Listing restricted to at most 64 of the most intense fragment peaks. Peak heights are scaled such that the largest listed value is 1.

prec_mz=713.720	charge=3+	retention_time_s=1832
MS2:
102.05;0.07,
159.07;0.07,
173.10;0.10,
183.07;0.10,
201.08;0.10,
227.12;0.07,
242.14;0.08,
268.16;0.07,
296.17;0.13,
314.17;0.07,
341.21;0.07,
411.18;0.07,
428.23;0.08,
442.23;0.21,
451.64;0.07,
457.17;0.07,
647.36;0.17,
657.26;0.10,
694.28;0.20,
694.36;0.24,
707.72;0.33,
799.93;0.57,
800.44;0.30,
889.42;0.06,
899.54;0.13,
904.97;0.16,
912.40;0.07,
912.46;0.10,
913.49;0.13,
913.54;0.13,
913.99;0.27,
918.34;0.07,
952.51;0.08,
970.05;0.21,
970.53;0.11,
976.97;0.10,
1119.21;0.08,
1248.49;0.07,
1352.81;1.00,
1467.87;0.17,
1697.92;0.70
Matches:
  EAIQVMDPLKDNEVLIRR: 90%
Mods: none; Chemical formula: C92H159N27O29S; Calculated mass: 2138.1518 Da; Matched intensity: 59%; Backbone bonds with an ion: 7 of 17; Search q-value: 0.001; Protein match: SH3 domain-containing protein (T265_11579, A0A074Z918); Species: Opisthorchis viverrini; Neutral mass: 2138.138 Da; Order taken from the database: E1-A2, M6-D7, P8-D11, N12-I16
Marked peaks:
a1	102.05
a2	173.10
b2	201.08
b3	314.17
int(IQV)	341.21
b4	442.23
p-H2O 3+	707.72
y13 2+	799.93
y7	899.54
b16 2+	904.97
y15 2+	913.49
y15 2+ iso1	913.99
y16 2+	970.05
y11	1352.81
y14	1697.92

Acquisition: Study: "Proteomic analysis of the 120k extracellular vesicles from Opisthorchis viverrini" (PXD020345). The origin of the sample is Opisthorchis viverrini. Digestion was done with trypsin. MS used: TripleTOF 6600.